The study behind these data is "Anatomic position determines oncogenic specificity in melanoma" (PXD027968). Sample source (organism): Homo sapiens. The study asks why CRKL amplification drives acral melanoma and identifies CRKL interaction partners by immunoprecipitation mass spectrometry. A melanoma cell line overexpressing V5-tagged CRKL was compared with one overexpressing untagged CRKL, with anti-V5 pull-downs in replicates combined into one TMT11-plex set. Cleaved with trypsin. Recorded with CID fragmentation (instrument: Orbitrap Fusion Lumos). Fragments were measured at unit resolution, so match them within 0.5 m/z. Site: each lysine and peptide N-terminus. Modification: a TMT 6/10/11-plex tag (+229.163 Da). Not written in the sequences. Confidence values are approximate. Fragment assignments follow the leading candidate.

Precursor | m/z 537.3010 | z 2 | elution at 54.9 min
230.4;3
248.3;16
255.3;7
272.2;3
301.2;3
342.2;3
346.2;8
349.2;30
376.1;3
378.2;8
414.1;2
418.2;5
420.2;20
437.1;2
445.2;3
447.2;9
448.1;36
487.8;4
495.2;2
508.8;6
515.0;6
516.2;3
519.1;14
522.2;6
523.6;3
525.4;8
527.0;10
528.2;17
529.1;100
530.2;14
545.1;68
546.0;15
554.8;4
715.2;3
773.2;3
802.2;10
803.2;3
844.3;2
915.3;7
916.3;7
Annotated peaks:
272.2 y2
301.2 b1
342.2 y3-NH3
378.2 y6-H2O++
414.1 b2
527.0 y4-H2O
529.1 b3
530.2 b3 isotope
545.1 y4
546.0 y4 isotope
715.2 b4
773.2 y6
802.2 b5
803.2 b5 isotope
Ranking:
1. ALDWSPR [fairly high, 95%]
PTMs: only the fixed ones; Mass error: +0.6 ppm; Intensity explained: 51%; Bond coverage: 5 of 6; Protein: Glutamate-rich WD repeat-containing protein 1 (GRWD1, Q9BQ67); Neutral mass: 1072.587 Da